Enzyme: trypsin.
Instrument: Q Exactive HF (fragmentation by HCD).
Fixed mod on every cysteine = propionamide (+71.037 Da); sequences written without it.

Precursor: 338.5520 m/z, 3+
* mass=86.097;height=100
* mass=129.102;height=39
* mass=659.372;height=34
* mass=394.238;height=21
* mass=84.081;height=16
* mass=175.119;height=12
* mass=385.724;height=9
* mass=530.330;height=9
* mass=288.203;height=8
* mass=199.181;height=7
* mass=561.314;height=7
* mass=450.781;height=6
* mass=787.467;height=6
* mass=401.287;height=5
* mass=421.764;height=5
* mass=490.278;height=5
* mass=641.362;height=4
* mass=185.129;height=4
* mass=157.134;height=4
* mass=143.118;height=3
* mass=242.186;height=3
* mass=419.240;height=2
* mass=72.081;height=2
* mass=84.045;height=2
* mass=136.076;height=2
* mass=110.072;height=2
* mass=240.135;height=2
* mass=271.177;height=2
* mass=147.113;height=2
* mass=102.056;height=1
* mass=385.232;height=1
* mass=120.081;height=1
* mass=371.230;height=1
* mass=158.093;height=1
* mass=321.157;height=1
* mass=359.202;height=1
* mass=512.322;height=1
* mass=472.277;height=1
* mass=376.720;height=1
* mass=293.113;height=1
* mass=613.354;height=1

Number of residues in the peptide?
Length: 8 residues.

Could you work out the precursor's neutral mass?
The neutral mass is 1012.634 Da, from (m/z − 1.00728) × 3.

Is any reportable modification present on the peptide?
No, none.

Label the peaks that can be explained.
y1 175.12
y2 288.20
y3 401.29
y4 530.33
y5 659.37
y6 787.47
y6++ 394.24
y7++ 450.78
b5 613.35
y1-NH3 158.09
y2-NH3 271.18
y4-H2O 512.32
y5-H2O 641.36
y6-H2O++ 385.23
y6-NH3++ 385.72
a2 199.18
int IK 242.19
int IKE 371.23
Imm-E-H2O 84.05
Imm-K-NH3 84.08
Imm-L/I 86.10
Imm-E 102.06

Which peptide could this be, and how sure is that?
1) LIKEELIR	98%